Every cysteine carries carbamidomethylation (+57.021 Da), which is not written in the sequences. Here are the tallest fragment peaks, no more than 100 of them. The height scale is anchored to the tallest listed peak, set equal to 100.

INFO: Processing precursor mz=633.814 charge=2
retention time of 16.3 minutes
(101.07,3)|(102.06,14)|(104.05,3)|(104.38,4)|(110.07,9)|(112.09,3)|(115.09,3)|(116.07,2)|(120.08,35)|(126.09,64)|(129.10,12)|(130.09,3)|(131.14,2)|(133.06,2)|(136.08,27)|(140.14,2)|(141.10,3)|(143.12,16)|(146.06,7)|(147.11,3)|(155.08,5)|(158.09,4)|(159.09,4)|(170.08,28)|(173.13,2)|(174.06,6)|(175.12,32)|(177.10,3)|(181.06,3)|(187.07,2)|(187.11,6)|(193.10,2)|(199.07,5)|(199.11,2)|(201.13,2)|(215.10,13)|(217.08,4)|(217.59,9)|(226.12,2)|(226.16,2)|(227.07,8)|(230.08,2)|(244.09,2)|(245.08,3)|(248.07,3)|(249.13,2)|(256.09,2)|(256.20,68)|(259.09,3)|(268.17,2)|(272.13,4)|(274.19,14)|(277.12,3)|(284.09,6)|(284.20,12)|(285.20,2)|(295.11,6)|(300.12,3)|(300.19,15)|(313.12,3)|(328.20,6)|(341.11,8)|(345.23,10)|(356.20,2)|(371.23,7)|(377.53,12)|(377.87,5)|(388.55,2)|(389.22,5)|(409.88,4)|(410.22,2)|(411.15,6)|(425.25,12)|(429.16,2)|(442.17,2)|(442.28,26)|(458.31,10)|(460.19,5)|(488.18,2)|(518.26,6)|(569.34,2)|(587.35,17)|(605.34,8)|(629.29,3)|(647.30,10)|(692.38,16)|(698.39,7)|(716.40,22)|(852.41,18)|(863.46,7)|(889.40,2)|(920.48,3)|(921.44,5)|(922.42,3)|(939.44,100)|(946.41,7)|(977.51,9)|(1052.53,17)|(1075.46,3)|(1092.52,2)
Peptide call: K[Malonyl]LSCSYPGIR (almost certain)
Formula: C54H87N15O18S
Backbone bonds with an ion: 8 of 9
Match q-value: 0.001
Measured neutral mass: 1265.613 Da
Order not shown by the fragments: G8-I9
Assigned peaks: 939.44 (y8), 175.12 (y1), 136.08 (Y immonium), 442.28 (y4), 852.41 (y7), 1052.53 (y9), 692.38 (y6), 300.19 (a2), 425.25 (y4-17), 345.23 (y3), 605.34 (y5), 187.11 (a1), 158.09 (y1-17), 112.09 (R-17 immonium), 268.17 (int. PGI), 1092.52 (b9)

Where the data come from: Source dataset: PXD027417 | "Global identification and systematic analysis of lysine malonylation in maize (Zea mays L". The sample material stems from Zea mays. Experimental condition: strain: Qingnong-11; material: young leaves; time: four-leaf stage; setting: greenhouse, 25 °C; extract: anti-malonyllysine antibody enrichment of tryptic peptides. Digest: trypsin. Instrument: Q Exactive Plus (fragmentation by HCD).